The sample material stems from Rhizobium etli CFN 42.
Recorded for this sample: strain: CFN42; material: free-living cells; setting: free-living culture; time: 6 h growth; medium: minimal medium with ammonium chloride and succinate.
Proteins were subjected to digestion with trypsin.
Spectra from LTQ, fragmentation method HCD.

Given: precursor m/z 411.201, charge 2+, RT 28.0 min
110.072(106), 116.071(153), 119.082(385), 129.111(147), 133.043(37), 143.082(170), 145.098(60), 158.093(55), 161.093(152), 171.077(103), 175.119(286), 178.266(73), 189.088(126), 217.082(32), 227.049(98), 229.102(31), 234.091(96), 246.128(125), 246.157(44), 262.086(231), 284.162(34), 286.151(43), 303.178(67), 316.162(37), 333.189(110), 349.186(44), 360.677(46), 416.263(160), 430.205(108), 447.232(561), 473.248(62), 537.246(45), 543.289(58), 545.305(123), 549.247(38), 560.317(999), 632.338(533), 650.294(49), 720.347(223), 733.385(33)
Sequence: TC[Carbamidomethyl]LNSAR (prob. 0.99)
Modifications: carbamidomethylation on C2
Formula: C31H56N12O12S
Calculated monoisotopic mass: 820.3861 Da
Cleavages seen: 6 of 6
Protein: glutaryl-CoA dehydrogenase (ETF) (gcdH, Q2K0R4)
Residues: 247-253
Taxon: Rhizobium etli
Precursor neutral mass: 820.387 Da
Peak labels:
| m/z | ion |
|---|---|
| 560.317 | y5 |
| 447.232 | y4 |
| 175.119 | y1 |
| 262.086 | b2 |
| 720.347 | y6 |
| 333.189 | y3 |
| 430.205 | y4-NH3 |
| 234.091 | a2 |
| 543.289 | y5-NH3 |
| 158.093 | y1-NH3 |
| 360.677 | y6^2+ |
| 246.157 | y2 |
| 133.043 | immonium C(cam) |
| 316.162 | y3-NH3 |